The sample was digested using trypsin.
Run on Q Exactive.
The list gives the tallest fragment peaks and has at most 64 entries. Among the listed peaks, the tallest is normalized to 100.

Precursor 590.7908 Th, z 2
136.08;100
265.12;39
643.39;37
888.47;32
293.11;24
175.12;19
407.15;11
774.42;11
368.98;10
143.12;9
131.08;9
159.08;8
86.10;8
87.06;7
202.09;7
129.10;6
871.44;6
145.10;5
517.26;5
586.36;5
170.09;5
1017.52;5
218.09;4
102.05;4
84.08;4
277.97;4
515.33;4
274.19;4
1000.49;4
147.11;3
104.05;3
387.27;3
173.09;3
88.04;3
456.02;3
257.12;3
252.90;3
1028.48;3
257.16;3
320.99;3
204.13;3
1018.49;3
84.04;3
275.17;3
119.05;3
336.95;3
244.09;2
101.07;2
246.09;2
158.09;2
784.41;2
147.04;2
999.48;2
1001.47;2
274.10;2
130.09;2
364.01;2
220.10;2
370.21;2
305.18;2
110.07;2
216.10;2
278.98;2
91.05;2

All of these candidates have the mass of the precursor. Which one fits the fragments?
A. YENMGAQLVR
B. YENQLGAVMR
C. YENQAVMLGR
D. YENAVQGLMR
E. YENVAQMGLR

Choose A, YENMGAQLVR.

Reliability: high, 99%
Fragment annotation:
- immonium E-H2O, 84.04
- immonium L/I, 86.10
- immonium N, 87.06
- immonium Q, 101.07
- immonium E, 102.05
- immonium M, 104.05
- immonium Y, 136.08
- y1-NH3, 158.09
- y1, 175.12
- internal EN-CO, 216.10
- internal NM-CO, 218.09
- internal EN, 244.09
- internal NM, 246.09
- internal GAQ, 257.12
- y2-NH3, 257.16
- a2, 265.12
- y2, 274.19
- b2, 293.11
- internal GAQL, 370.21
- y3, 387.27
- b3, 407.15
- y4, 515.33
- y5, 586.36
- y6, 643.39
- y7, 774.42
- y8-NH3, 871.44
- y8, 888.47
- y9-NH3, 1000.49
- y9, 1017.52